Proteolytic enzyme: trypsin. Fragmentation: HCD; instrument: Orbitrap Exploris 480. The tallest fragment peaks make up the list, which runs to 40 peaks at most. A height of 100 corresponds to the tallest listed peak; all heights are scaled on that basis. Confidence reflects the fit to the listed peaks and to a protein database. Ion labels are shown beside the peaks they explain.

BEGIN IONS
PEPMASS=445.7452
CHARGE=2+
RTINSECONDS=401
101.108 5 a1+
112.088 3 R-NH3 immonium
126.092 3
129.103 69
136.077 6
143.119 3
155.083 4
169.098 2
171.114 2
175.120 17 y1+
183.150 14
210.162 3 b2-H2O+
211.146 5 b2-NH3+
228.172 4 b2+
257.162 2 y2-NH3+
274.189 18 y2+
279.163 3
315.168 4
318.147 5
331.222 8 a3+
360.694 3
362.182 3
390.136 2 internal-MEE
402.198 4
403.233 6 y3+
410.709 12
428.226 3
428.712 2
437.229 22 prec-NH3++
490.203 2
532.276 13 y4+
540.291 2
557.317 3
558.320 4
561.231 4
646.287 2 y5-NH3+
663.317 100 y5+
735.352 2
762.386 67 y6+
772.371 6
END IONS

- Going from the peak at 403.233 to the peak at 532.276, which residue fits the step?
  The interval measures 129.043 and matches glutamate (E), residue mass 129.043.

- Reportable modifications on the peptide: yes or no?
  Nope.

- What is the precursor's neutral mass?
  889.476 Da, which is the difference m/z − 1.00728 multiplied by 2.

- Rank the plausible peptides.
  KVMEEVR
Estimated probability: 99%

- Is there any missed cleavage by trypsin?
  1 skipped, after K1.

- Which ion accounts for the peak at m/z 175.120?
  Peak at m/z 175.120, assigned y1+: the last residue (R), charge 1+.